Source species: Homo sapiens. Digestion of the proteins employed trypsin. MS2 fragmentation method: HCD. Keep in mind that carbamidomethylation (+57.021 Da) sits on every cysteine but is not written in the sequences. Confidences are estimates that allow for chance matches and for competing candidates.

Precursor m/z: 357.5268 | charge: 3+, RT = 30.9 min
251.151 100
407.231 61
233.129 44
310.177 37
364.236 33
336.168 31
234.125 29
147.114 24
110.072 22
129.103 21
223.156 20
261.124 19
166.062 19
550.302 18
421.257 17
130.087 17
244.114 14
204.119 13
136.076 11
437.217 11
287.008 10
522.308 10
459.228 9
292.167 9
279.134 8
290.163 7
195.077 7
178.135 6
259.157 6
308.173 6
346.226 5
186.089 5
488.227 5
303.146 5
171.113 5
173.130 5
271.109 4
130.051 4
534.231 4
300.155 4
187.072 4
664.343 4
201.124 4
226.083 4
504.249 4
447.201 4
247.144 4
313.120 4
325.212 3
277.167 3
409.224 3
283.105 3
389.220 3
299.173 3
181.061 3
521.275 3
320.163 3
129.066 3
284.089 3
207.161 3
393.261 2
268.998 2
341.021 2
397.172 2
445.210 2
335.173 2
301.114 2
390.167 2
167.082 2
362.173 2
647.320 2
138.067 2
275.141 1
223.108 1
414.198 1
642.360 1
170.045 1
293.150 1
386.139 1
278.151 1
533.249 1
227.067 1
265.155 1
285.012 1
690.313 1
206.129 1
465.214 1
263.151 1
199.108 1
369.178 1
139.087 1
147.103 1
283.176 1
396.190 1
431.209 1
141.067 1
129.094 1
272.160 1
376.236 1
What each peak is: 147.11 = y1 +K; 310.18 = y2 +Y; 407.23 = y3 +P; 204.12 = y3²⁺; 521.28 = y4 +N; 251.15 = b2 +IH; 364.24 = b3 +I; 421.26 = b4 +G; 550.30 = b5 +E; 664.34 = b6 +N; 129.10 = y1-H2O; 130.09 = y1-NH3; 292.17 = y2-H2O; 293.15 = y2-NH3; 389.22 = y3-H2O; 504.25 = y4-NH3; 690.31 = y6-NH3; 346.23 = b3-H2O; 647.32 = b6-NH3; 223.16 = a2; 393.26 = a4; 522.31 = a5; 171.11 = int. IG; 187.07 = int. GE; 233.13 = int. PY-CO; 261.12 = int. PY; 283.11 = int. GEN-H2O; 300.16 = int. IGE; 301.11 = int. GEN; 308.17 = int. HIG; 414.20 = int. IGEN; 437.22 = int. HIGE; 110.07 = imm(H); 136.08 = imm(Y)
Assignment: IHIGENPYK
ID confidence: 99%
Calculated mass: 1069.5556 Da
Precursor error: +2.7 ppm
Matched intensity: 66%
Cleavages seen: 7 of 8
Protein match: Zinc finger protein 629 (ZNF629, Q9UEG4)
Position in protein: 590-598
Organism: Homo sapiens
Measured neutral mass: 1069.559 Da
Order not fixed by the main ion series: I1-H2